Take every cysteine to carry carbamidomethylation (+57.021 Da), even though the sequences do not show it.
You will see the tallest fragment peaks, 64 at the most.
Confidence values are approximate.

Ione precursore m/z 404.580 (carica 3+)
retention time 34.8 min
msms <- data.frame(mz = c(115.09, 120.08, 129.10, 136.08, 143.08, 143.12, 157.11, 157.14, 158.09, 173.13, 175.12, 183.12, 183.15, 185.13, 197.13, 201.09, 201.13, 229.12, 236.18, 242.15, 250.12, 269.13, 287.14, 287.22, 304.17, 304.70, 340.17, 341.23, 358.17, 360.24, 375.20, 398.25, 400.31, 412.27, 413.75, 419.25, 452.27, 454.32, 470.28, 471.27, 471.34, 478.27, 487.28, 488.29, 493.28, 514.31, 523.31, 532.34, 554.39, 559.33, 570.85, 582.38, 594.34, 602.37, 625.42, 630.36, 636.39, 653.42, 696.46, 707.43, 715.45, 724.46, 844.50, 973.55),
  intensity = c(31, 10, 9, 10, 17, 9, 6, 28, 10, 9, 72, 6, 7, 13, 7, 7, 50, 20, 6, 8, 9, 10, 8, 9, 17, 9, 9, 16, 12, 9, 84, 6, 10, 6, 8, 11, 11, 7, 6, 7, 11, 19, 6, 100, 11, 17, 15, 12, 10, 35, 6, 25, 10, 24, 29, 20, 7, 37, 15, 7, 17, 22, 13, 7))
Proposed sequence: LARLQAALAER (0.99)
Modifications: none | Chemical formula: C52H94N18O15 | Calculated monoisotopic mass: 1210.7146 Da | Cleavages seen: 9 of 10 | Source protein: Tubulin-specific chaperone C (TBCC, Q15814) | Location: 117-127 | Organism: Homo sapiens | Measured neutral mass: 1210.718 Da
Peaks accounted for:
115.09,internal-AA-CO
143.08,internal-AA
157.11,y(1)-H2O
157.14,a(2)
158.09,y(1)-NH3
175.12,y(1)
185.13,b(2)
201.09,internal-AE
242.15,internal-LQ
287.14,y(2)-NH3
304.17,y(2)
341.23,b(3)
375.20,y(3)
398.25,internal-RLQ
454.32,b(4)
470.28,y(4)-H2O
471.27,y(4)-NH3
488.29,y(4)
514.31,y(9)^2
554.39,a(5)
559.33,y(5)
582.38,b(5)
625.42,a(6)
630.36,y(6)
636.39,b(6)-NH3
653.42,b(6)
696.46,a(7)
707.43,b(7)-NH3
724.46,b(7)

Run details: Source organism: Homo sapiens. How were the ions fragmented? By HCD.